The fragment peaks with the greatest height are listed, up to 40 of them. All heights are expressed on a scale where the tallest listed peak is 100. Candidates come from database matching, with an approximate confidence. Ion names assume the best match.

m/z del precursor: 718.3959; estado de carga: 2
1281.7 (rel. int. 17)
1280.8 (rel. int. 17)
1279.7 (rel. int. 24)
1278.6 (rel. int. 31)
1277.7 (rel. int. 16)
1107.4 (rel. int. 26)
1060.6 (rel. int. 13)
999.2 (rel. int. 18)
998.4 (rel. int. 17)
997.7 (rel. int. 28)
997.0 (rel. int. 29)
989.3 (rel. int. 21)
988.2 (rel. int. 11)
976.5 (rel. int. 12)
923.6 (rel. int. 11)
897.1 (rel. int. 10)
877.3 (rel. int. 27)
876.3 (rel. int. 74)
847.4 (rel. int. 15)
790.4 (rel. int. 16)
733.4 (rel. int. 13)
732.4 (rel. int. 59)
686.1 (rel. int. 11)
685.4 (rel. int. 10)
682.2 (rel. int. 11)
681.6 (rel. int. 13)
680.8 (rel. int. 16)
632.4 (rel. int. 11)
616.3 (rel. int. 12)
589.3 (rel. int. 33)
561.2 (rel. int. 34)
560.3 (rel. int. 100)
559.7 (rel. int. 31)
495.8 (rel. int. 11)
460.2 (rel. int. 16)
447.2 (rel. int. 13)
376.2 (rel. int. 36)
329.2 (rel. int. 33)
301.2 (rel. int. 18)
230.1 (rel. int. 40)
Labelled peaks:
301.2  a1
329.2  b1
376.2  y1
447.2  y2
460.2  b2
560.3  y3
589.3  b3
732.4  y5
733.4  y5 13C
847.4  y6
876.3  b6
877.3  b6 13C
976.5  y7
1060.6  b8
1107.4  y8
Top hit: [+229.1629]-VMEDGDLAK[+229.1629] [very strong, 99%]
Monoisotopic mass: 1434.7794 Da | Bonds covered: 7 of 8 | Measured neutral mass: 1434.777 Da | Residues whose order the peaks leave open: G5-D6

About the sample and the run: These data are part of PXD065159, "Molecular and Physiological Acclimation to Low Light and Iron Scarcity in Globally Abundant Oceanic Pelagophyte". Species sampled: Pelagomonas calceolata. Enzyme used for proteolysis: trypsin. Spectra were recorded on LTQ Orbitrap Velos using CID fragmentation. Low-resolution MS/MS; allow 0.5 m/z on fragment masses.